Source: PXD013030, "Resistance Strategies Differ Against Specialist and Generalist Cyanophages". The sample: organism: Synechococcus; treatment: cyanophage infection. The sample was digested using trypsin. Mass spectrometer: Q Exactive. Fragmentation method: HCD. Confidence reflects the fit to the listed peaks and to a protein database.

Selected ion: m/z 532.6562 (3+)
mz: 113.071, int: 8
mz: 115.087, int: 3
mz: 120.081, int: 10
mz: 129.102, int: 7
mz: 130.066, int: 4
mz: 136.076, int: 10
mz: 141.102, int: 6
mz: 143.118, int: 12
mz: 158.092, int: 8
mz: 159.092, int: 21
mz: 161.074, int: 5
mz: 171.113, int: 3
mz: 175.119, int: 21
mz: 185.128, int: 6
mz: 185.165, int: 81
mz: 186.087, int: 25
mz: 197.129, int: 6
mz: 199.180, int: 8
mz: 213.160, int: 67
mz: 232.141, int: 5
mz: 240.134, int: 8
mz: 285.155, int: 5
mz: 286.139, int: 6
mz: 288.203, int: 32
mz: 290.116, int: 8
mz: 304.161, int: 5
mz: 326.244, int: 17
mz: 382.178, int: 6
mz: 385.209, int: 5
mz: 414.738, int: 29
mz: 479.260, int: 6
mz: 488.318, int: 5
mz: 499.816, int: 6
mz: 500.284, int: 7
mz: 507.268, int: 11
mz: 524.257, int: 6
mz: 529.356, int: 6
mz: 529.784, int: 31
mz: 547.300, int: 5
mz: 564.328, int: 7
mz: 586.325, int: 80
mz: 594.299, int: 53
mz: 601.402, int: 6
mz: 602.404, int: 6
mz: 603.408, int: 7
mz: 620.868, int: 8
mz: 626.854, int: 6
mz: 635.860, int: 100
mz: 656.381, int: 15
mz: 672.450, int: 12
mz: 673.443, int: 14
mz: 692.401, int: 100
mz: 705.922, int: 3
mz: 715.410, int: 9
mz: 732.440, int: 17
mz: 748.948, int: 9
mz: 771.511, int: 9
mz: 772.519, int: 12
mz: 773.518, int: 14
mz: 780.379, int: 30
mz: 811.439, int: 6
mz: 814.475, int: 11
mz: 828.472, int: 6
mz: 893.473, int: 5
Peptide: VLIVLTEPSDVVRR
ID confidence: high
Formula: C71H126N20O21
Theoretical neutral mass: 1594.9406 Da
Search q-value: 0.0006
Precursor neutral mass: 1594.947 Da
Residues whose order the peaks leave open: P8-D10, V11-R13
Ion assignments:
* 635.860 = y11^2
* 692.401 = y12^2
* 185.165 = a2
* 586.325 = y10^2
* 213.160 = b2
* 529.784 = y9^2
* 414.738 = y7^2
* 175.119 = y1
* 326.244 = b3
* 748.948 = y13^2
* 158.092 = y1-17
* 479.260 = y8^2
* 828.472 = y7
* 529.356 = y4
* 811.439 = y7-17
* 626.854 = y11-18^2